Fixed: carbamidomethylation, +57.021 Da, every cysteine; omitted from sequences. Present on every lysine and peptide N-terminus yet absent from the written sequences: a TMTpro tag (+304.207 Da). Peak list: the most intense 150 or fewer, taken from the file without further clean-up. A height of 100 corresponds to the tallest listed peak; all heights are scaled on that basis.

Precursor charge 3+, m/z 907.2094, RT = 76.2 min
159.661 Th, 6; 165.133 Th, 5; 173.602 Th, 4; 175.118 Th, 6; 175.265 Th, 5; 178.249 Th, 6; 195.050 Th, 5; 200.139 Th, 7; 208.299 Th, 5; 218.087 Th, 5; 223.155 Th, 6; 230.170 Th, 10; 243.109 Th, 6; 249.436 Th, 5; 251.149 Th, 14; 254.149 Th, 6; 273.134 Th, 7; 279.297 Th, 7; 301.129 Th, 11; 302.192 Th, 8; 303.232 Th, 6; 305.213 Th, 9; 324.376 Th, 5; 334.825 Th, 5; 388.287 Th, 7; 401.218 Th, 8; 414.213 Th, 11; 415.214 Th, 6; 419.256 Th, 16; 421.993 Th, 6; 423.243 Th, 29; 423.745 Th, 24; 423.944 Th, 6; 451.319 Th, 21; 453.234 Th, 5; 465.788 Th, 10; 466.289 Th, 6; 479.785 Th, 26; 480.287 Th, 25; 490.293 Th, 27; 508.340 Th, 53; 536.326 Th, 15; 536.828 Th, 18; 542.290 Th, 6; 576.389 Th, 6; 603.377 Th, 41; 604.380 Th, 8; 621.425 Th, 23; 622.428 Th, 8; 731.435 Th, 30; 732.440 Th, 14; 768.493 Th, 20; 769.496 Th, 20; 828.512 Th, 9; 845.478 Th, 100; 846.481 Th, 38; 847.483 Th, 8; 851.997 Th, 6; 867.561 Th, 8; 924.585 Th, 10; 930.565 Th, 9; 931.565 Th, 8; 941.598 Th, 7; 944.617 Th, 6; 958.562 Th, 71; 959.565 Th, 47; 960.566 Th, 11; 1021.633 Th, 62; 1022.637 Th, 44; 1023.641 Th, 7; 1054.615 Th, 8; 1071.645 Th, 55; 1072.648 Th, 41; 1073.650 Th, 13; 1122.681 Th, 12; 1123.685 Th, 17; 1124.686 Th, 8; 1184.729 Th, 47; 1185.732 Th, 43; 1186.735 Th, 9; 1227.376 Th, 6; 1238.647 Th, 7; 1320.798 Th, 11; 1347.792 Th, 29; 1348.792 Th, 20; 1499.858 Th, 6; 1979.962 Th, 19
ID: NALQNIILYHLTPGVFIGK
Confidence: 99%
Formula: C116[13C]14H209N27[15N]4O31
Monoisotopic mass: 2718.6082 Da
Mass error: -0.7 ppm
Taxon: Homo sapiens
Measured neutral mass: 2718.606 Da
Order not fixed by the main ion series: H10-L11
Annotated peaks: 223.155 -> int HL-CO, 243.109 -> int QN, 251.149 -> int HL, 254.149 -> int PGV, 273.134 -> int YH-CO, 301.129 -> int YH, 305.213 -> cleaved tag, 401.218 -> int PGVF, 414.213 -> int LYH, 415.214 -> int LYH 13C, 419.256 -> b_1, 451.319 -> y_1, 490.293 -> b_2, 508.340 -> y_2, 603.377 -> b_3, 604.380 -> b_3 13C, 621.425 -> y_3, 622.428 -> y_3 13C, 731.435 -> b_4, 732.440 -> b_4 13C, 768.493 -> y_4, 845.478 -> b_5, 846.481 -> b_5 13C, 847.483 -> b_5 13C2, 867.561 -> y_5, 924.585 -> y_6, 930.565 -> a_6, 931.565 -> a_6 13C, 958.562 -> b_6, 959.565 -> b_6 13C, 960.566 -> b_6 13C2, 1021.633 -> y_7, 1022.637 -> y_7 13C, 1023.641 -> y_7 13C2, 1054.615 -> b_7-NH3, 1071.645 -> b_7, 1072.648 -> b_7 13C, 1073.650 -> b_7 13C2, 1122.681 -> y_8, 1184.729 -> b_8, 1185.732 -> b_8 13C, 1186.735 -> b_8 13C2, 1347.792 -> b_9, 1348.792 -> b_9 13C

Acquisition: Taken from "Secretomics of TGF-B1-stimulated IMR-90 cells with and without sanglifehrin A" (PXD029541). Sample: Homo sapiens. Sample details: strain: IMR-90; material: lung fibroblast culture supernatant (secretome); method: TMT multiplexed, Orbitrap Fusion Lumos; extract: tryptic peptides. Proteins were subjected to digestion with trypsin.